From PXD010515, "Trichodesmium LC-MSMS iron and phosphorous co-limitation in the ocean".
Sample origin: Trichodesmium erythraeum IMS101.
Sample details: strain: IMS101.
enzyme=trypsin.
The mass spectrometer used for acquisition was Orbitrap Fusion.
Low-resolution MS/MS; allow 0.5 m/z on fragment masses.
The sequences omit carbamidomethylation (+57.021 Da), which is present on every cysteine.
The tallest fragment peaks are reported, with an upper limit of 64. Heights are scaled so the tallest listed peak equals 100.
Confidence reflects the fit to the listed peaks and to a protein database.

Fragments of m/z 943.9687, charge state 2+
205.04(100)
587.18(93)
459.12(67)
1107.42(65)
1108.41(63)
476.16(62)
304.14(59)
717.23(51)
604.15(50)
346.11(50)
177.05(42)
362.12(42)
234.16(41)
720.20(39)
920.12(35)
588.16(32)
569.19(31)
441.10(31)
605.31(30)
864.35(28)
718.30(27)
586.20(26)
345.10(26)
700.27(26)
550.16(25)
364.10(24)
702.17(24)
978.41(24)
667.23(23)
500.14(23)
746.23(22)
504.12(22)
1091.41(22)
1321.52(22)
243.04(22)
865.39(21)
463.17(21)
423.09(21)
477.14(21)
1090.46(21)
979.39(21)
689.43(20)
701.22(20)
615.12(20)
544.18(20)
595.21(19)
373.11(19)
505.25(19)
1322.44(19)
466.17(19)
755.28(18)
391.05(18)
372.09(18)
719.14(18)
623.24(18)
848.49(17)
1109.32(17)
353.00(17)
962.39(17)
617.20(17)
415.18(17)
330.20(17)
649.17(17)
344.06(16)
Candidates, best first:
1. GFVFDTIENFIQNQSK - secure, 99%
Chemical formula: C86H127N21O27 | Calculated monoisotopic mass: 1885.9210 Da | Precursor error: +1.0 ppm | Cleavages seen: 12 of 15 | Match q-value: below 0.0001 | Organism: Trichodesmium erythraeum | Observed mass: 1885.923 Da | Order not fixed by the main ion series: G1-F2, F4-D5, S15-K16
Fragment assignments:
mz,ion
177.05,a2+
205.04,b2+
234.16,y2+
304.14,b3+
345.10,y3-NH3+
362.12,y3+
423.09,a4+
459.12,y4-NH3+
476.16,y4+
477.14,y4+ M+1
586.20,y5-H2O+
587.18,y5-NH3+
588.16,y5-NH3+ M+1
604.15,y5+
649.17,b6-H2O+
667.23,b6+
700.27,y6-NH3+
717.23,y6+
718.30,y6+ M+1
864.35,y7+
978.41,y8+
1090.46,y9-NH3+
1107.42,y9+
1321.52,y11+
1322.44,y11+ M+1